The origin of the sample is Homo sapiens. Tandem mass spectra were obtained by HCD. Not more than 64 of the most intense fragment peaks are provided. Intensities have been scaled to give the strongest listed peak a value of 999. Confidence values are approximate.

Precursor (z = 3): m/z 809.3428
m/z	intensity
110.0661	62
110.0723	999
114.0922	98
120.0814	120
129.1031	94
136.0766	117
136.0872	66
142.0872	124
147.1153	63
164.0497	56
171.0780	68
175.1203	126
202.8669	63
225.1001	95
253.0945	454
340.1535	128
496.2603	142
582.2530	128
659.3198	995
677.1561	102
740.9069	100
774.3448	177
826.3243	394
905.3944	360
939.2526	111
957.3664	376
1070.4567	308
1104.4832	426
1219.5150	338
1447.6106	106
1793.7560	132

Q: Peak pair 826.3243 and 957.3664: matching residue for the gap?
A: The gap equals 131.0421 and corresponds to methionine (M), which has a residue mass of 131.0405.

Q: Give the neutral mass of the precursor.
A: By the relation M = (m/z − 1.00728) × 3, M is 2425.007 Da.

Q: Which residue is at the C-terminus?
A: It is arginine (R).

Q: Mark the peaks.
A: 175.1203: y1 +R | 496.2603: y4 +YGT | 659.3198: y5 +Y | 774.3448: y6 +D | 905.3944: y7 +M | 1104.4832: y9 +AQ | 1219.5150: y10 +D | 142.0872: b1 +[Acetyl]-V | 582.2530: b5 | 826.3243: b7 +ED | 957.3664: b8 +M | 1070.4567: b9 +I | 340.1535: b3-H2O | 114.0922: a1 | 225.1001: internal SH | 253.0945: internal HD | 110.0723: imm H | 136.0766: imm Y

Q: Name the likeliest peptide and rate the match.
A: [Acetyl]-VDTSHEDMIHDAQMDYYGTR
Confidence: 0.99
Close rivals: none close

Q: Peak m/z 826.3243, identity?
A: Ion: b7. m/z: 826.3243. Corresponds to the first 7 residues (VDTSHED), charge 1+.